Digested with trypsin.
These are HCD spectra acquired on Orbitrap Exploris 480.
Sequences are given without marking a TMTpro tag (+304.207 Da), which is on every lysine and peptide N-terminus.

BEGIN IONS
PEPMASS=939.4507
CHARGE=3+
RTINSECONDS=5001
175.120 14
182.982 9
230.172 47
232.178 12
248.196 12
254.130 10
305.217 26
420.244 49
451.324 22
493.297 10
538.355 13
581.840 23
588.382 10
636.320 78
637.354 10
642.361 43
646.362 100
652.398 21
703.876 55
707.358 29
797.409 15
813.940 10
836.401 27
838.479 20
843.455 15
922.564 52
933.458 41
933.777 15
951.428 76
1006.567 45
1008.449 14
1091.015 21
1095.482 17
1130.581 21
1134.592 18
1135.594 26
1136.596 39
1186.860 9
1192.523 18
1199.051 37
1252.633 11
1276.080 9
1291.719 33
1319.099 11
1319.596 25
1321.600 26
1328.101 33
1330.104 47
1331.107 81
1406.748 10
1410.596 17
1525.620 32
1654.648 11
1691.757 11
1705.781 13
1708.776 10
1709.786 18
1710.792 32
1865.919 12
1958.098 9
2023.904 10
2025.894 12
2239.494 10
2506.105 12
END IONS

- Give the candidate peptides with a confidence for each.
  DTDAEDGSEADDERPAWNSK
How sure: high, 99%
Next best: nothing close

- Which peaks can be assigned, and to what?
    646.362 y8++
  636.320 b3
  951.428 b6
  703.876 y9++
  420.244 b1
  1006.567 y6
  933.458 y14++
  1199.051 y19++
  1291.719 y8
  1525.620 b12
  707.358 b4
  836.401 b5
  305.217 cleaved tag
  581.840 y7++
  451.324 y1
  1091.015 y17++
  652.398 y3
  838.479 y4
  1410.596 b11
  1095.482 b8
  933.777 p-NH3+++
  1008.449 b7
  538.355 y2
  1865.919 y14
  493.297 a2
  1406.748 y9
  637.354 y8-H2O++

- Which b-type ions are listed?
  b1, b3, b4, b5, b6, b7, b8, b11 and b12.

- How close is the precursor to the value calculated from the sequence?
  The m/z calculates to 939.4416, so the error is +9.7 ppm.